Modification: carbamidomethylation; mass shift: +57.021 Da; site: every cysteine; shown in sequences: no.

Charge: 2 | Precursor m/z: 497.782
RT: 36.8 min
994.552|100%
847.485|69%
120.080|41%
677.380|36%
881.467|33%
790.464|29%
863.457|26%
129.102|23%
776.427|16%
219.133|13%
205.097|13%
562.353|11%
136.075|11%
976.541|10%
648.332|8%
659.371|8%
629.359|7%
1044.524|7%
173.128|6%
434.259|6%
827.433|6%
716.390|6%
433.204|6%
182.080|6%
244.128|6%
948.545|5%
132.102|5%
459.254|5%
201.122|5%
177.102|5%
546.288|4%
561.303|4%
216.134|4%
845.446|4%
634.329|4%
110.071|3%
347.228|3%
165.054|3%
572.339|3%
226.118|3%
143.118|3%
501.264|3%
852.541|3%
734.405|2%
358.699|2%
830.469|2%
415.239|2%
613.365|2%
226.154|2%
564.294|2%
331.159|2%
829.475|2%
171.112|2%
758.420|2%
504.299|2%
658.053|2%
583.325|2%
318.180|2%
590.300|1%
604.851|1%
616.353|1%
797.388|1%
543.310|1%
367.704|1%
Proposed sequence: FGIDKSKSI - 0.99
PTMs: none
Elemental formula: C45H75N11O14
Theoretical neutral mass: 993.5495 Da
Explained intensity: 72%
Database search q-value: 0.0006
Protein: Cytoplasmic dynein 2 light intermediate chain 1 (DYNC2LI1, Q8TCX1)
Precursor neutral mass: 993.549 Da
Residues the ladder does not order: none
Annotation: 120.08 (imm. F); 132.10 (y1); 143.12 (int GI-CO); 171.11 (int GI); 177.10 (a2); 201.12 (y2-H2O); 205.10 (b2); 216.13 (int KS); 219.13 (y2); 244.13 (int DK); 318.18 (b3); 331.16 (int DKS); 347.23 (y3); 415.24 (y8-H2O 2+); 433.20 (b4); 434.26 (y4); 459.25 (int DKSK); 561.30 (b5); 562.35 (y5); 648.33 (b6); 659.37 (y6-H2O); 677.38 (y6); 758.42 (b7-H2O); 776.43 (b7); 790.46 (y7); 829.48 (y8-H2O); 845.45 (b8-H2O); 847.49 (y8); 863.46 (b8); 994.55 (prec)

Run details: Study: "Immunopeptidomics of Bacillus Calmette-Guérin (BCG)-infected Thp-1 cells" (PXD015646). Sample conditions: organism: Homo sapiens infected with Mycobacterium bovis BCG; strain: THP-1; material: macrophage-like cells (PMA-differentiated); treatment: infection with BCG-GFP; extract: HLA class I-bound peptides (W6/32 immunoprecipitation); fraction: pooled even HPLC fractions. The workflow contained no protease digestion step. Tandem mass spectra were obtained on Orbitrap Fusion Lumos.